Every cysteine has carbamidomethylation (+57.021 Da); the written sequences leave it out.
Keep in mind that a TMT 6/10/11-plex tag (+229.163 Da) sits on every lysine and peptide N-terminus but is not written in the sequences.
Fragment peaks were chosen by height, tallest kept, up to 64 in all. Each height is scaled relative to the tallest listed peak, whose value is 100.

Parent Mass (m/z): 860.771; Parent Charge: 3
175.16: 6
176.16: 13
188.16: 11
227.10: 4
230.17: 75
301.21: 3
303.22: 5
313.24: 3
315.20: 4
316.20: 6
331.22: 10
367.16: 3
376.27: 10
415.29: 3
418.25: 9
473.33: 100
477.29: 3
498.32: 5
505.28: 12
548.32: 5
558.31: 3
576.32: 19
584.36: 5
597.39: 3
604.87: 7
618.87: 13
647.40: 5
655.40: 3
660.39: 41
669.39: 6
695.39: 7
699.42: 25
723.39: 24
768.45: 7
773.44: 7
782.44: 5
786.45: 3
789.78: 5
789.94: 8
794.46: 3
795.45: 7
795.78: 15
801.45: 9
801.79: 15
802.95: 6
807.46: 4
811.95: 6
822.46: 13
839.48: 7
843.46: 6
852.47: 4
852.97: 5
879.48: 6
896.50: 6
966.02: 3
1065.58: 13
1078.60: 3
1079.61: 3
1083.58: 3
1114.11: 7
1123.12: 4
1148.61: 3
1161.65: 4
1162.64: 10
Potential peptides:
1) TSSAFVGKT[Phospho]PEAS[Phospho]PEPK | confident
PTMs: phosphorylation on T9 and phosphorylation on S13
Chemical formula: C100[13C]12H183N22[15N]3O39P2
Theoretical neutral mass: 2579.2894 Da
Explained intensity: 66%
Cleavages seen: 11 of 16
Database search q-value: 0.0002
Protein match: 26S proteasome non-ATPase regulatory subunit 1 (PSMD1, Q99460)
Stretches of unproven order: T9-S13, P14-E15
Fragment ions:
175.16: 6 (?)
176.16: 13 (?)
188.16: 11 (?)
227.10: 4 (internal-PE)
230.17: 75 (whole tag)
301.21: 3 (?)
303.22: 5 (a1)
313.24: 3 (?)
315.20: 4 (?)
316.20: 6 (?)
331.22: 10 (b1)
367.16: 3 (?)
376.27: 10 (y1)
415.29: 3 (internal-GK)
418.25: 9 (b2)
473.33: 100 (y2)
477.29: 3 (a3)
498.32: 5 (?)
505.28: 12 (b3)
548.32: 5 (a4)
558.31: 3 (b4-H2O)
576.32: 19 (b4)
584.36: 5 (y3-H2O)
597.39: 3 (?)
604.87: 7 (?)
618.87: 13 (b8 2+)
647.40: 5 (?)
655.40: 3 (?)
660.39: 41 (b9-H3PO4 2+)
669.39: 6 (?)
695.39: 7 (a5)
699.42: 25 (y4)
723.39: 24 (b5)
768.45: 7 (y5-H3PO4)
773.44: 7 (b11-H3PO4 2+)
782.44: 5 (?)
786.45: 3 (?)
789.78: 5 (?)
789.94: 8 (?)
794.46: 3 (a6)
795.45: 7 (?)
795.78: 15 (?)
801.45: 9 (?)
801.79: 15 (?)
802.95: 6 (?)
807.46: 4 (?)
811.95: 6 (?)
822.46: 13 (b6)
839.48: 7 (y6-H3PO4)
843.46: 6 (?)
852.47: 4 (?)
852.97: 5 (?)
879.48: 6 (b7)
896.50: 6 (?)
966.02: 3 (?)
1065.58: 13 (y8-H3PO4)
1078.60: 3 (?)
1079.61: 3 (?)
1083.58: 3 (?)
1114.11: 7 (?)
1123.12: 4 (?)
1148.61: 3 (?)
1161.65: 4 (?)
1162.64: 10 (?)

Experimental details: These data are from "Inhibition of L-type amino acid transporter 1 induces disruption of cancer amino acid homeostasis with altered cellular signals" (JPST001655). The sample was obtained from Homo sapiens. Recorded for this sample: material: biliary tract cancer cells; strain: KKU-213; time: 30 min; extract: Fe(III)-IMAC phosphopeptide enrichment. The proteins were cleaved with trypsin. Spectra were acquired on Q Exactive.